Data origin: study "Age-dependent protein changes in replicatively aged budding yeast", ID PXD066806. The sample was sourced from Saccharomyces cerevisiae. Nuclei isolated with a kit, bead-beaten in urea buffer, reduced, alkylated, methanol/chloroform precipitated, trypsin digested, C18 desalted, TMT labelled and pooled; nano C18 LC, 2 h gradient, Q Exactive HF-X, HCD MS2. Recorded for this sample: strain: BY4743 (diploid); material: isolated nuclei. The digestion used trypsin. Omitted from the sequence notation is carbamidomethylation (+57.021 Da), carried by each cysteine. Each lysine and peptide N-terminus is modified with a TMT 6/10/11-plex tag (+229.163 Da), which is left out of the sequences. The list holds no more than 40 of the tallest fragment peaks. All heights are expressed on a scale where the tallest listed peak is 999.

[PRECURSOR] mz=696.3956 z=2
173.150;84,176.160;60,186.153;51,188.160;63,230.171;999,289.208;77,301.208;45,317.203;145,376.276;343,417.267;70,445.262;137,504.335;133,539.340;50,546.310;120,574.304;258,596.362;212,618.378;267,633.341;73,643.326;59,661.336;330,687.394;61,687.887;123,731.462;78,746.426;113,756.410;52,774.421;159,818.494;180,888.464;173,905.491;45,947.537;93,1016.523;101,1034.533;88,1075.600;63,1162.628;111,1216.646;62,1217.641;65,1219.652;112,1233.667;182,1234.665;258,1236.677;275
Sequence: SQESINQK
Assignment confidence: secure, 99%
Theoretical neutral mass: 1390.7822 Da; Error: -4.0 ppm; Explained intensity: 70%; Protein match: Large ribosomal subunit protein eL30 (RPL30, P14120); Residues: 6-13; Organism: Saccharomyces cerevisiae; Measured neutral mass: 1390.777 Da
Annotation:
173.150;84 n/a,176.160;60 n/a,186.153;51 n/a,188.160;63 n/a,230.171;999 intact tag,289.208;77 a1,301.208;45 n/a,317.203;145 b1,376.276;343 y1,417.267;70 a2,445.262;137 b2,504.335;133 y2,539.340;50 n/a,546.310;120 a3,574.304;258 b3,596.362;212 n/a,618.378;267 y3,633.341;73 a4,643.326;59 b4-H2O,661.336;330 b4,687.394;61 prec-H2O^2,687.887;123 prec-NH3^2,731.462;78 y4,746.426;113 a5,756.410;52 b5-H2O,774.421;159 b5,818.494;180 y5,888.464;173 b6,905.491;45 n/a,947.537;93 y6,1016.523;101 b7,1034.533;88 n/a,1075.600;63 y7,1162.628;111 n/a,1216.646;62 n/a,1217.641;65 n/a,1219.652;112 n/a,1233.667;182 n/a,1234.665;258 n/a,1236.677;275 n/a